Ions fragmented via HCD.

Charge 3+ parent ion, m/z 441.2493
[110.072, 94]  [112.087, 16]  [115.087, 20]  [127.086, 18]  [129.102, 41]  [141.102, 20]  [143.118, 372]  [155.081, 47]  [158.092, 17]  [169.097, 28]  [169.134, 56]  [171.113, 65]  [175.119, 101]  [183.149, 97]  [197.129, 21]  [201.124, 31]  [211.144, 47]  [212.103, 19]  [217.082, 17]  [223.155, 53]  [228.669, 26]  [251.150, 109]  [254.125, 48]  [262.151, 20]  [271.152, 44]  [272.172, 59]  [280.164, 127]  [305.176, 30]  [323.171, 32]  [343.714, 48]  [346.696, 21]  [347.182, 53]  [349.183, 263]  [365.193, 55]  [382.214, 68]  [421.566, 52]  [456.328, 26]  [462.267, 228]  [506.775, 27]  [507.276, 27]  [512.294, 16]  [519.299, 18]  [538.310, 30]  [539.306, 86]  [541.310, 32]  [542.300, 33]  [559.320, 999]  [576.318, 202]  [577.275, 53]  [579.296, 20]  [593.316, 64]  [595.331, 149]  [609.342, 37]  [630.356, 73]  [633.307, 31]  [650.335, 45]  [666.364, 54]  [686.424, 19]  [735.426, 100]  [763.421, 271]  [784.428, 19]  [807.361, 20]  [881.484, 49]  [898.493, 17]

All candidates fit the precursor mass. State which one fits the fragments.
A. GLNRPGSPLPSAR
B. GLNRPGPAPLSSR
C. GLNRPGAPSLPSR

Candidate B. Matched fragment ions of the b and y series: 8 for A, 17 for B and 14 for C.

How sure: almost certain
Fragment annotation: imm(R-NH3) at 112.087, int(PG-CO) at 127.086, int(PA-CO) at 141.102, a2 at 143.118, int(PG) at 155.081, y1-NH3 at 158.092, int(PA) at 169.097, b2 at 171.113, y1 at 175.119, int(PL-CO) at 183.149, int(LS) at 201.124, int(PL) at 211.144, y2 at 262.151, int(NR) at 271.152, y5++ at 280.164, int(PGPA) at 323.171, b7++ at 346.696, y3 at 349.183, b8++ at 382.214, y4 at 462.267, y10++ at 519.299, b5 at 538.310, y5-H2O at 541.310, y5 at 559.320, y11++ at 576.318, b6 at 595.331, y6 at 630.356, a8 at 735.426, b8 at 763.421, y8 at 784.428, y9 at 881.484